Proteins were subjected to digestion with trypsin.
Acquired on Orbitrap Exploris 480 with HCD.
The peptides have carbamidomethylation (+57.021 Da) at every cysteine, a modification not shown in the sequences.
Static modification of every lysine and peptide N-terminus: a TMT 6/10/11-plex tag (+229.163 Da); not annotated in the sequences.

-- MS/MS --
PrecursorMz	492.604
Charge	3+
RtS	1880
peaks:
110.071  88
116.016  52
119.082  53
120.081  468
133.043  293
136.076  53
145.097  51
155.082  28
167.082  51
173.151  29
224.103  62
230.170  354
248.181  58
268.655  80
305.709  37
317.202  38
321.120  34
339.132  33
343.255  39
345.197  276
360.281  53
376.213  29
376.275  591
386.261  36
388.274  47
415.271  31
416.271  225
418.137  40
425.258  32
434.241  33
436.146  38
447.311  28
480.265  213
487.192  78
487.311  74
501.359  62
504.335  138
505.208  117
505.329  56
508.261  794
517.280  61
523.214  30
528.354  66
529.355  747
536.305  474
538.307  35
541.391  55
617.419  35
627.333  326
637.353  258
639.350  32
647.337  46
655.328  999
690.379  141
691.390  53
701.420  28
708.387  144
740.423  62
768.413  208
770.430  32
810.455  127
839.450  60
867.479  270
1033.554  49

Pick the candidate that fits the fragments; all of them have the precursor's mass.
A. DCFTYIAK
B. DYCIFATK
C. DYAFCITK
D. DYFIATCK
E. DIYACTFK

D
Matched b and y ion counts: 3 for A, 3 for B, 3 for C, 10 for D and 2 for E.

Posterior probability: 0.99
Fragment ions:
655.328 → b3
508.261 → b2
376.275 → y1
536.305 → y2
120.081 → F immonium
230.170 → intact tag
627.333 → a3
133.043 → C(cam) immonium
345.197 → b1
637.353 → y3
480.265 → a2
768.413 → b4
708.387 → y4
690.379 → y4-H2O
268.655 → y2++
839.450 → b5
136.076 → Y immonium
317.202 → a1